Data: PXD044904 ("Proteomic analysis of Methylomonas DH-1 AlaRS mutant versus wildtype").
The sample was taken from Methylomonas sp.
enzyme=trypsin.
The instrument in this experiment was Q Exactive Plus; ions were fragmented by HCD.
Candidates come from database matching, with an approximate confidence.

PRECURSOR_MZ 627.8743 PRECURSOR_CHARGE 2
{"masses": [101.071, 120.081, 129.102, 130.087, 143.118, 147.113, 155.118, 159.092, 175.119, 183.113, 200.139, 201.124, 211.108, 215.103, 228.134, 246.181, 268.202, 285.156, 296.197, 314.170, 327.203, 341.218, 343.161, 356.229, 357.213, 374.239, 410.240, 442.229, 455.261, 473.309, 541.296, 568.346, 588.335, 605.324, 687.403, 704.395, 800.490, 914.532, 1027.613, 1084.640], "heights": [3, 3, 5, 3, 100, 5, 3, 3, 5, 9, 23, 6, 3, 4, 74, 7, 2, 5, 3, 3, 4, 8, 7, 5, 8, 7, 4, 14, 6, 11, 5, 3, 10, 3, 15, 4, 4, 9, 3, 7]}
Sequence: [+57.0215]-LGINIVDVQVK
Chance of being right: 85%
Not ruled out: none close
Theoretical neutral mass: 1253.7343 Da; Matched intensity: 87%; Bond coverage: 10 of 10; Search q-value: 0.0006; Residues the ladder does not order: none
Ions assigned: a1 = 143.118 | b2 = 228.134 | a2 = 200.139 | y6 = 687.403 | int. NIVD = 442.229 | y4 = 473.309 | y5 = 588.335 | y8 = 914.532 | y3-17 = 357.213 | b3 = 341.218 | y2 = 246.181 | y3 = 374.239 | int. DVQ = 343.161 | y10 = 1084.640 | b4 = 455.261 | y1 = 147.113 | y3-18 = 356.229 | int. GIN = 285.156 | y1-18 = 129.102 | y7 = 800.490 | int. NIV = 327.203 | int. VD = 215.103 | y1-17 = 130.087 | b5 = 568.346 | int. VDV = 314.170 | y9 = 1027.613 | Imm-Q = 101.071